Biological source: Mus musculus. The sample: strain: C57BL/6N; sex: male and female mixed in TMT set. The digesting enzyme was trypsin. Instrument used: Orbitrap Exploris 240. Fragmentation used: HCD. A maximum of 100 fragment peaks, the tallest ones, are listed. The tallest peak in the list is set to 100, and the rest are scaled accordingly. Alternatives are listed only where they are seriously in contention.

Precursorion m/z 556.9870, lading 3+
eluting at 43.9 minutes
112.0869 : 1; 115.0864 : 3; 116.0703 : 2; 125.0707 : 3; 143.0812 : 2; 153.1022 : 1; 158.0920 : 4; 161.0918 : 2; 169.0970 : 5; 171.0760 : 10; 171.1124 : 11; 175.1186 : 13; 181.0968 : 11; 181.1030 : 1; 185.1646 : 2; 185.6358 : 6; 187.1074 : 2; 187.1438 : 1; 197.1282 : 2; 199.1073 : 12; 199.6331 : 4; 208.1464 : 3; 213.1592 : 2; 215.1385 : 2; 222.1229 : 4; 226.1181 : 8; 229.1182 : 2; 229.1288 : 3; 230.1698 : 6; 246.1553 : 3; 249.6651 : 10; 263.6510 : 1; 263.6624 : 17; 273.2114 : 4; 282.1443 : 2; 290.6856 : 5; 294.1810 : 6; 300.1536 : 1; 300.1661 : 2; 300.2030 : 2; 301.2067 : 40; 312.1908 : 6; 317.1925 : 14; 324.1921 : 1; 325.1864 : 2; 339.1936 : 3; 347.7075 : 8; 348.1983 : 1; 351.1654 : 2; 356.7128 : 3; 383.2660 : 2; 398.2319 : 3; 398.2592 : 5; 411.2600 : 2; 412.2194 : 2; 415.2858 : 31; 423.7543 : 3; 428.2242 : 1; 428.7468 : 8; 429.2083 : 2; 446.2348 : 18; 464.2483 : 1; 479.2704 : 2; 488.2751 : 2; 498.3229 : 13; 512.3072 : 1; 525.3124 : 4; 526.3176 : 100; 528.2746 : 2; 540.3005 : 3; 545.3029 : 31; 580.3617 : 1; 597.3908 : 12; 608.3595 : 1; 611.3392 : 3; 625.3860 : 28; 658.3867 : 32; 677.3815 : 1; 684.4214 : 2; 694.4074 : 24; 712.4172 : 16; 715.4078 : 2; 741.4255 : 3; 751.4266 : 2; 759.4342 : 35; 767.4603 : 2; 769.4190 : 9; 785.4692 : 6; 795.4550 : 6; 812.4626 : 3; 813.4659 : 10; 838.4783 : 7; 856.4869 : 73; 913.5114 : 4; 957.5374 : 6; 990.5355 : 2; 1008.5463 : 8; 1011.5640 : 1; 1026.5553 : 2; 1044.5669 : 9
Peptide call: [+229.1629]-APQVSTPTLVEAAR
Assignment confidence: confident, 99%
Modified residues: a TMT 6/10/11-plex tag on the N-terminus
Formula: C70[13C]4H126N19[15N]O23
Precursor error: -1.0 ppm
Explained intensity: 79%
Protein match: Albumin (Alb, P07724)
Position in protein: 439-452
Order taken from the database: none
Peak labels:
112.09: imm. R-NH3
115.09: internal AA-CO
143.08: internal AA
158.09: y1-NH3
169.10: internal VS-H2O
171.11: internal TP-CO
175.12: y1
181.10: internal TP-H2O
185.16: internal LV-CO
187.11: internal VS
187.14: internal TL-CO
197.13: internal TL-H2O
199.11: internal TP
213.16: internal LV
215.14: internal TL
226.12: internal PQ
229.12: internal VE
229.13: y2-NH3
230.17: intact tag
246.16: y2
273.21: a1
282.14: internal TPT-H2O
294.18: internal PTL-H2O
300.15: internal TPT
300.17: y3-NH3
301.21: b1
312.19: internal PTL
317.19: y3
325.19: internal PQV
398.26: b2
411.26: internal PTLV
412.22: internal PQVS
428.22: y4-H2O
428.75: y8^2+
429.21: y4-NH3
446.23: y4
479.27: y9^2+
498.32: a3
526.32: b3
528.27: y5-NH3
540.30: internal PTLVE
545.30: y5
597.39: a4
608.36: b4-NH3
611.34: internal PTLVEA
625.39: b4
658.39: y6
684.42: a5
694.41: b5-H2O
712.42: b5
741.43: y7-H2O
759.43: y7
785.47: a6
795.46: b6-H2O
813.47: b6
838.48: y8-H2O
856.49: y8
957.54: y9
1011.56: b8
1026.56: y10-H2O
1044.57: y10